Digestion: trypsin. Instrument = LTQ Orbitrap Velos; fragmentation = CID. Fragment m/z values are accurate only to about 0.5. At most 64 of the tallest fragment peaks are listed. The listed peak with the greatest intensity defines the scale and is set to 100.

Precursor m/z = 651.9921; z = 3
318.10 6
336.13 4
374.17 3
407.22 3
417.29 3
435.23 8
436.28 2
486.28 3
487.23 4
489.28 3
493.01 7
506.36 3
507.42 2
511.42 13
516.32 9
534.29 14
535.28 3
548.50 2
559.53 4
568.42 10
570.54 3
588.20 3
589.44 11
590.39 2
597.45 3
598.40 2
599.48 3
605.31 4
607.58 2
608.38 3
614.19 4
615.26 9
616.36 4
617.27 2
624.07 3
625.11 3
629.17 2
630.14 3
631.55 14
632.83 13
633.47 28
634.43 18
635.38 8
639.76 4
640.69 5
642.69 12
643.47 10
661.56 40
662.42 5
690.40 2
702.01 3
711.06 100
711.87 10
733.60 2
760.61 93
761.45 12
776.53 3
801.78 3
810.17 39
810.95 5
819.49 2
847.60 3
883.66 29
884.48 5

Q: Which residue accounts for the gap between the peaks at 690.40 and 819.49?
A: The match is glutamate (E): gap 129.09, residue mass 129.04.

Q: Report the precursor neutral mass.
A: 1952.954 Da, the result of (m/z minus 1.00728) times 3.

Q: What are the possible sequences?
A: TSFVVVGENPGSKYDQAR, 99%

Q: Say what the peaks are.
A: 374.17 [y3] | 489.28 [y4] | 511.42 [y9++] | 568.42 [y10++] | 632.83 [y11++] | 661.56 [y12++] | 711.06 [y13++] | 760.61 [y14++] | 810.17 [y15++] | 883.66 [y16++] | 589.44 [y16+++] | 336.13 [b3] | 435.23 [b4] | 534.29 [b5] | 633.47 [b6] | 690.40 [b7] | 819.49 [b8] | 615.26 [b6-H2O] | 436.28 [b4 M+1] | 535.28 [b5 M+1] | 616.36 [b6-H2O M+1]

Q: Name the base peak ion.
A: That's y13++ at m/z 711.06, in other words the last 13 residues (VGENPGSKYDQAR), charge 2+.

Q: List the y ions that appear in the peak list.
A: y3, y4, y9, y10, y11, y12, y13, y14, y15 and y16.

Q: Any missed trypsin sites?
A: 1 (after K13).

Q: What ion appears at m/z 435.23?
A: The ion b4 accounts for m/z 435.23: the first 4 residues (TSFV), charge 1+.